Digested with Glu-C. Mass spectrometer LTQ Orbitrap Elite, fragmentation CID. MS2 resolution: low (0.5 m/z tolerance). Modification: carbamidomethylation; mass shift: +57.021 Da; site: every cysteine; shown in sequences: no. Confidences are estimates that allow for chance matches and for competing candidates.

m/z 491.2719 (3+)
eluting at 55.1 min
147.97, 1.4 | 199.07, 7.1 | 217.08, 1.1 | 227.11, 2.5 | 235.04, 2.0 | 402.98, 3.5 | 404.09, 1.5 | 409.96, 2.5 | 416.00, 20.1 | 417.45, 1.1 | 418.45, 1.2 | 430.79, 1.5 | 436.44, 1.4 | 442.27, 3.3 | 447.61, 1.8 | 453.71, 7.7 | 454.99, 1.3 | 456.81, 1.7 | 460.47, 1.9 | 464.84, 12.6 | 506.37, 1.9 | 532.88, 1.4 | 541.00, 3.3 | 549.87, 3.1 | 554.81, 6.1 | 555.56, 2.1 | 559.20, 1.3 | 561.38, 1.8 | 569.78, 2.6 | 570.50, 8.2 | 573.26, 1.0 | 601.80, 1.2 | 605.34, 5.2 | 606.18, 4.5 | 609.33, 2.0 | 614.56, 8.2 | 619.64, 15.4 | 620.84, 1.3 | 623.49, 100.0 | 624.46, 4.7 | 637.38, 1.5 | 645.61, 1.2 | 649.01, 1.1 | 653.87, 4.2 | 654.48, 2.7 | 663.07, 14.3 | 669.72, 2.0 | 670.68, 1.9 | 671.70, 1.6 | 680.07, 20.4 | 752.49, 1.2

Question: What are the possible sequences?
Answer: LLHRVTDRFVSE [0.99]

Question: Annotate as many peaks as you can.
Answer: a2 (199.07); b2 (227.11); y10^3 (416.00); y11^3 (453.71); y9^2 (554.81); b9^2 (569.78); y10-H2O^2 (614.56); b10^2 or b5 (619.64); y10^2 (623.49); b11-H2O^2 (653.87); b11^2 (663.07); y11^2 (680.07)

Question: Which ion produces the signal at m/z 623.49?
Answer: For m/z 623.49, the assignment is y10^2: the last 10 residues (HRVTDRFVSE), charge 2+.

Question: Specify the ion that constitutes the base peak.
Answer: m/z 623.49 is due to y10^2, that is, the last 10 residues (HRVTDRFVSE), charge 2+.

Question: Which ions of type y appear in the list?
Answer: y9, y10 and y11.

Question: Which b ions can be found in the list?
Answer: b2, b9 and b11.